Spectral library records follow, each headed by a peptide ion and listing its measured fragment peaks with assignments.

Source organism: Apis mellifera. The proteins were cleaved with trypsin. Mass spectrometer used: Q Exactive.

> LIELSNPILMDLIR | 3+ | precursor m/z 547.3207
110.072 46
120.081 88
126.055 5
129.102 33
130.086 17
133.086 22
136.076 44
141.103 5
144.959 4
147.113 20
158.094 6 = y1-NH3
175.119 26 = y1
183.149 21
199.180 29 = a2
200.756 63
201.123 19
202.082 7
210.576 5
215.138 5
227.175 23 = b2
243.133 5
244.164 6
251.151 11
268.164 6
284.171 9
317.174 9
356.217 9 = b3
401.287 13 = y3
516.314 14 = y4
596.286 9
647.350 28 = y5
760.438 100 = y6
910.477 9
How sure: 0.99

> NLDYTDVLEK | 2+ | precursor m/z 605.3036
110.071 9
120.081 10
129.102 32 = y1-H2O
130.086 5 = y1-NH3
136.076 24 = Imm-Y
147.113 12 = y1
155.118 6
169.134 3
175.119 13
183.113 10
183.149 2
200.139 35 = a2
201.123 4
211.107 3 = b2-NH3
215.139 6
228.134 7 = b2
233.128 24
249.159 9
258.145 5 = y2-H2O
261.123 18
279.100 3
279.132 14
332.161 9
389.240 9 = y3
488.306 3 = y4
491.290 3
495.172 3 = int DYTD
634.311 4
652.414 8
704.381 4 = y6
749.325 3
749.467 100
862.434 3
877.559 3
878.552 2
894.831 3
933.460 12
948.590 16
982.467 12 = y8
1080.536 3
How sure: 0.99